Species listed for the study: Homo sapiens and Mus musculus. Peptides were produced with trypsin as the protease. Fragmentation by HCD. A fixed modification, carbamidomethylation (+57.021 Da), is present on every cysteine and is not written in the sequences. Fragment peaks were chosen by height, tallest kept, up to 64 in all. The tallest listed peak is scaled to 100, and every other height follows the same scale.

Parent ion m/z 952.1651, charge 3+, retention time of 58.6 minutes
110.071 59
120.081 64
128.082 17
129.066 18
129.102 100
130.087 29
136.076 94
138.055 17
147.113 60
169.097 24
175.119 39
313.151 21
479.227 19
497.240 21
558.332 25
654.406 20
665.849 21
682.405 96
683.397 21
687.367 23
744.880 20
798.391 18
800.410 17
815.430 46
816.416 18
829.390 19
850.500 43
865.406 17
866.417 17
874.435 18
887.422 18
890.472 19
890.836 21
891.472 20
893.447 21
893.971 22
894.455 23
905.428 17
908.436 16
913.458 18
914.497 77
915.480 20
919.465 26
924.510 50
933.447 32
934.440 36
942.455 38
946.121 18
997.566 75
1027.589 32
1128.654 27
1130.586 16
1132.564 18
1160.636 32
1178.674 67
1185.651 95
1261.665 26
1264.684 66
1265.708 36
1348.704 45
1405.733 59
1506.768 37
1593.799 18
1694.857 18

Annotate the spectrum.
imm. F at 120.081, int. AG at 129.066, y1-H2O+ at 129.102, y1-NH3+ at 130.087, imm. Y at 136.076, y1+ at 147.113, int. PA at 169.097, int. PAFY at 479.227, y6+ at 558.332, a8+ at 654.406, b14-H2O++ at 665.849, b8+ at 682.405, y7+ at 687.367, b16-H2O++ at 744.880, y8-NH3+ at 798.391, y8+ at 815.430, b10+ at 850.500, y9+ at 914.497, b11+ at 997.566, y10+ at 1027.589, b12+ at 1160.636, y12+ at 1185.651, b13+ at 1261.665, b14+ at 1348.704, y14+ at 1405.733, b16+ at 1506.768, y16+ at 1593.799, y17+ at 1694.857

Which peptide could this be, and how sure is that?
IRAGGAGVPAFYTSTGYGTLVQEGGSPIK
Chance of being right: 0.99
Not ruled out: none

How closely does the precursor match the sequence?
Theoretical m/z 952.1626; mass error +2.6 ppm.

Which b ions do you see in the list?
b8, b10, b11, b12, b13, b14 and b16.

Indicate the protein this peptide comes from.
Succinyl-CoA:3-ketoacid coenzyme A transferase 1, mitochondrial (Oxct1, Q9D0K2, Mus musculus), residues 145 to 173.